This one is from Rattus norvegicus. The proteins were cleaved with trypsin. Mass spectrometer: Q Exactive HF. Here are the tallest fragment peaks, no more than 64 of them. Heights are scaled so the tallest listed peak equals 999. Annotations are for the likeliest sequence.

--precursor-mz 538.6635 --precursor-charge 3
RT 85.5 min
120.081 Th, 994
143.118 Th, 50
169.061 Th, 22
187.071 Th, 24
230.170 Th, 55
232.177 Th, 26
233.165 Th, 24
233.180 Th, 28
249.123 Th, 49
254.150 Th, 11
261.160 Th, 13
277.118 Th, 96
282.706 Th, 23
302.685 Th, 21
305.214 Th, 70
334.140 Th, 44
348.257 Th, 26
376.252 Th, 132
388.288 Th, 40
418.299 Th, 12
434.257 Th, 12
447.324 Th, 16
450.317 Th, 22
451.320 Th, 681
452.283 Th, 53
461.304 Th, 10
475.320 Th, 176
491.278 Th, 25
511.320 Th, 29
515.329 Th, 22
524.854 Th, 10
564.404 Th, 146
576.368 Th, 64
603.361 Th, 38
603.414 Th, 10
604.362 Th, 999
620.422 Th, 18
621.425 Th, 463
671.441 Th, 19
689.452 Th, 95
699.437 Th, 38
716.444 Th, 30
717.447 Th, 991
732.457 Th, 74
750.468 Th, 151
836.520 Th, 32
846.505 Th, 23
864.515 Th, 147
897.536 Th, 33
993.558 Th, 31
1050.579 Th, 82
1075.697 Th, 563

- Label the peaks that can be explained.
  [(120.081, "Imm-F"), (169.061, "EG-H2O internal"), (187.071, "EG internal"), (233.165, "LF-CO internal"), (249.123, "FE-CO internal"), (261.160, "LF internal"), (277.118, "FE internal"), (282.706, "y2++"), (305.214, "whole tag"), (334.140, "FEG internal"), (348.257, "a1+"), (376.252, "b1+"), (447.324, "a2+"), (451.320, "y1+"), (475.320, "b2+"), (564.404, "y2+"), (576.368, "a3+"), (603.414, "y3-H2O+"), (604.362, "b3+"), (621.425, "y3+"), (689.452, "a4+"), (699.437, "b4-H2O+"), (717.447, "b4+"), (732.457, "y4-H2O+"), (750.468, "y4+"), (836.520, "a5+"), (846.505, "b5-H2O+"), (864.515, "b5+"), (897.536, "y5+"), (993.558, "b6+"), (1050.579, "b7+")]

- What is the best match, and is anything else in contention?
  * (+304.21)-AVELFEGLK(+304.21) | 99%

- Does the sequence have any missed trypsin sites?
  Zero.